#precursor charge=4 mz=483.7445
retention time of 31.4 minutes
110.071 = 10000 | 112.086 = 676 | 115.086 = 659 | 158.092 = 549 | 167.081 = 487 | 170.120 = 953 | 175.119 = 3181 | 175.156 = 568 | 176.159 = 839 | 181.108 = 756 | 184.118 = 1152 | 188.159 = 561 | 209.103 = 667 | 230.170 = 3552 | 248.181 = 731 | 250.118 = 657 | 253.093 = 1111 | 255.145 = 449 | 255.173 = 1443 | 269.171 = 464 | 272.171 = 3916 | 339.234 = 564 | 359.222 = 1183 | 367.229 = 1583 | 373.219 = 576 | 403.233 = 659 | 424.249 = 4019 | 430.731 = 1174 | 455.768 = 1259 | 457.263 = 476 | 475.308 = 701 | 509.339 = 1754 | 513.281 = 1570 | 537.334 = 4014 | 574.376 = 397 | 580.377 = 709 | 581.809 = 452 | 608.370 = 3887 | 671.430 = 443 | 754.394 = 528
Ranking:
1. [TMT6plex]-HGLAHDEM[Oxidation]K[TMT6plex]S[Phospho]PR, probability 0.99
Modified residues: a TMT 6/10/11-plex tag on the N-terminus, oxidation on M8, a TMT 6/10/11-plex tag on K9 and phosphorylation on S10; Theoretical neutral mass: 1930.9490 Da; Precursor mass error: -0.1 ppm; Matched intensity: 75%; Protein: Thyroid hormone receptor-associated protein 3 (THRAP3, Q9Y2W1); Neutral mass: 1930.949 Da; Residues the ladder does not order: E7-S10
Marked peaks: 175.12 = y1; 272.17 = y2; 367.23 = b1; 184.12 = b1^2; 424.25 = b2; 537.33 = b3; 269.17 = b3^2; 608.37 = b4; 373.22 = b5^2; 430.73 = b6^2; 158.09 = y1-NH3; 255.15 = y2-NH3; 339.23 = a1; 509.34 = a3; 580.38 = a4; 181.11 = internal AH-CO; 209.10 = internal AH; 253.09 = internal HD; 110.07 = Imm-H; 112.09 = Imm-R-NH3; 230.17 = tag ion

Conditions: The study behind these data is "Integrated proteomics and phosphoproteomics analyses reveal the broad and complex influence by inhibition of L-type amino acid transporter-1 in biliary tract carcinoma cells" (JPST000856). Taxon: Homo sapiens. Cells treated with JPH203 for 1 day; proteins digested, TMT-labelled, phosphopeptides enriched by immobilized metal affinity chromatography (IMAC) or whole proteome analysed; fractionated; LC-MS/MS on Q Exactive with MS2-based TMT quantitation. Sample conditions: strain: KKU-213; material: biliary tract cancer cells; extract: IMAC phosphopeptide enrichment. Enzyme: trypsin. The data come from Q Exactive.